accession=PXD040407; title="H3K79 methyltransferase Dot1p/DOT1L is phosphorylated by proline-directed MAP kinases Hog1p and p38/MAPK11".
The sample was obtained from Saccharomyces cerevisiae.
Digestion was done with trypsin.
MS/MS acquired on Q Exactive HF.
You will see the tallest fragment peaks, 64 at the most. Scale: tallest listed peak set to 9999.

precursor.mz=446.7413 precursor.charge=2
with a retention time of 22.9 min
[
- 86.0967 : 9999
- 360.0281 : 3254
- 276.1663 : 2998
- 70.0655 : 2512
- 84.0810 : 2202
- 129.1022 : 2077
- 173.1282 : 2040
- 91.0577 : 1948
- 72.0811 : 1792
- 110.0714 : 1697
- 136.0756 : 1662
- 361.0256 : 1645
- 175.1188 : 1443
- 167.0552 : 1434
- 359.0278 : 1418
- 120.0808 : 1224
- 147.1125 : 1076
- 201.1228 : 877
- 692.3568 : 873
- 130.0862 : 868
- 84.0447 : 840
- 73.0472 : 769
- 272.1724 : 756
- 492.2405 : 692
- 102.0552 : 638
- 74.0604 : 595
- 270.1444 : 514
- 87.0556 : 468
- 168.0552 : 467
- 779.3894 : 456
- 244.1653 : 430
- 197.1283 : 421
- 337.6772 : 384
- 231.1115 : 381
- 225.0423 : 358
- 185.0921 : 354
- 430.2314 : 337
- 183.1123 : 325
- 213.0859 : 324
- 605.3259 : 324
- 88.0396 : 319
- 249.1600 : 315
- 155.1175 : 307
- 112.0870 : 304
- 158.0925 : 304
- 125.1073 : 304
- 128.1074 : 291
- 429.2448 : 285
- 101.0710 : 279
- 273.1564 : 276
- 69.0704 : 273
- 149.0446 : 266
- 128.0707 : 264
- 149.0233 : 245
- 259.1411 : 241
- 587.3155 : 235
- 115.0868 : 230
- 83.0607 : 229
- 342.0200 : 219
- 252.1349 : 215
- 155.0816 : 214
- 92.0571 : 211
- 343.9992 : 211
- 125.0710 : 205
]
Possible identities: {"LSSITDTR": 0.99}
Precursor error: +2.1 ppm
Matched intensity: 39%
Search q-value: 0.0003
Source protein: Serine/threonine-protein kinase CBK1 (CBK1, P53894)
Protein positions: 691-698
Neutral mass: 891.468 Da
Fragment annotation:
  86.0967 imm L/I
  276.1663 y2
  173.1282 a2
  175.1188 y1
  201.1228 b2
  692.3568 y6
  492.2405 y4
  74.0604 imm T
  270.1444 b3-H2O
  779.3894 y7
  337.6772 y6-H2O²⁺
  183.1123 b2-H2O
  605.3259 y5
  88.0396 imm D
  112.0870 imm R-NH3
  158.0925 y1-NH3
  259.1411 y2-NH3
  587.3155 y5-H2O